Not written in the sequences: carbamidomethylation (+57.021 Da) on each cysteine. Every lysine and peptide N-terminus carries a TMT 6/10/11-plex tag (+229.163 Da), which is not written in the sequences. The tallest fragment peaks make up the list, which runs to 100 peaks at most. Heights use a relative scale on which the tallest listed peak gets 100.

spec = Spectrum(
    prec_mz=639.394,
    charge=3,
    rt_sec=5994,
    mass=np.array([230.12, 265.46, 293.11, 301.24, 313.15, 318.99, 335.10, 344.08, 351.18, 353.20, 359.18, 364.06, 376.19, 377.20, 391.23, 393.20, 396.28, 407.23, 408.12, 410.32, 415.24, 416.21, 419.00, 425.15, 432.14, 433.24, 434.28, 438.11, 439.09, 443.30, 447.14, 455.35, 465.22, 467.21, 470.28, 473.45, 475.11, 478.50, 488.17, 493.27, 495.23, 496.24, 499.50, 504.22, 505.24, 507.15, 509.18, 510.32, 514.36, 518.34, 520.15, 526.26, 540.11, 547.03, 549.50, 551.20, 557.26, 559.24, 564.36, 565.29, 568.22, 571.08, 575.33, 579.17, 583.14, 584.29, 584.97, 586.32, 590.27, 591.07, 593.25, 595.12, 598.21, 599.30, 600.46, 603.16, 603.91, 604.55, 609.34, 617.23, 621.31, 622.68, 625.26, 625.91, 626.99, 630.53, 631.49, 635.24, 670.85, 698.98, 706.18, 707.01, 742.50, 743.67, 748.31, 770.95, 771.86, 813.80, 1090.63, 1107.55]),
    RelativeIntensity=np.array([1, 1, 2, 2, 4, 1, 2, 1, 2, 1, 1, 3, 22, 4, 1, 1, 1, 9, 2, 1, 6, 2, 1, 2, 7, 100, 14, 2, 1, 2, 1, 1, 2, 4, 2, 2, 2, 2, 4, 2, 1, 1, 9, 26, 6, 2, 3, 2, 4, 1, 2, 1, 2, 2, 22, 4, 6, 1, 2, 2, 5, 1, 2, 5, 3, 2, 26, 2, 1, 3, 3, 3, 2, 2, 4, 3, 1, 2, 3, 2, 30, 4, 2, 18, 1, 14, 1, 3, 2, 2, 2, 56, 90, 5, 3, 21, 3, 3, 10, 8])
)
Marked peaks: y1 at 376.19, y1 isotope at 377.20, y2-H2O at 415.24, y2-H2O isotope at 416.21, y2 at 433.24, y2 isotope at 434.28, b8++ at 499.50, y3 at 504.22, y3 isotope at 505.24, b9++ at 549.50, b4-H2O at 568.22, b10++ at 584.97, y10++ at 609.34, y4 at 635.24, b12++ at 707.01, b13++ at 742.50, y5 at 748.31
Call: EAGVLSVLVALMAGK, 99%
Cleavages seen: 8 of 14
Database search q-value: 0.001
Protein's organism: Homo sapiens
Precursor neutral mass: 1915.160 Da

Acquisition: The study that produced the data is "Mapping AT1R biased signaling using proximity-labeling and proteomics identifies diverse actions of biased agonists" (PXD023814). Sample from Homo sapiens. Recorded for this sample: material: cells (streptavidin-enriched proximity-labeled proteins); genotype: doxycycline-inducible AT1R-APEX overexpression; extract: biotin-streptavidin enrichment; method: TMT multiplexed labeling, Orbitrap. The protease used was trypsin. Fragmentation type: CID. Fragments were measured at unit resolution, so match them within 0.5 m/z.